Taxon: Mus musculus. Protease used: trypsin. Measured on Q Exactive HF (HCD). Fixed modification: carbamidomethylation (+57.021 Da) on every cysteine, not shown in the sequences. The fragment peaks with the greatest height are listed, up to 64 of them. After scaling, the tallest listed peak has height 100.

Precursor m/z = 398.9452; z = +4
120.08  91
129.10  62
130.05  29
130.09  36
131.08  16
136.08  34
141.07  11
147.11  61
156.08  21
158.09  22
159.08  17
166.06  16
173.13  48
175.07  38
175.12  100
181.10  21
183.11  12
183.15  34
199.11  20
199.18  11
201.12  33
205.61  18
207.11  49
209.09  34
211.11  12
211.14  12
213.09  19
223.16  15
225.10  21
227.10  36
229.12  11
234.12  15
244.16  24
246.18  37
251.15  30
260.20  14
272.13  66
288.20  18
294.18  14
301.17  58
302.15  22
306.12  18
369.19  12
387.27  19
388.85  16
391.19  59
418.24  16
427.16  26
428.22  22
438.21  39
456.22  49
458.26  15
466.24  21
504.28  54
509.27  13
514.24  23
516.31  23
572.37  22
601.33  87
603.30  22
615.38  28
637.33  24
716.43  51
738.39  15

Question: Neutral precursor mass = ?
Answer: Subtract 1.00728 from the m/z and multiply the result by 4: 1591.752 Da.

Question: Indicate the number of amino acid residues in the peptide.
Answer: Its length is 14 residues.

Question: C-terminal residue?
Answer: Arginine, i.e. R.

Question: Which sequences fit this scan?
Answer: DSLLHSSDHPLSER (98%)

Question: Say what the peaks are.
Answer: 158.09 -> y1-NH3+, 175.07 -> a2+, 175.12 -> y1+, 301.17 -> y5++, 388.85 -> y10+++, 391.19 -> y3+, 427.16 -> int. HSSD, 504.28 -> y4+, 514.24 -> y9++, 601.33 -> y5+, 738.39 -> y6+
Likely co-fragmented peptide: RDPSVGEHTVEVLR (4+, m/z 399.21): 272.13 -> b2+, 288.20 -> y2+, 369.19 -> b3+, 387.27 -> y3+, 456.22 -> b4+, 516.31 -> y4+, 615.38 -> y5+, 716.43 -> y6+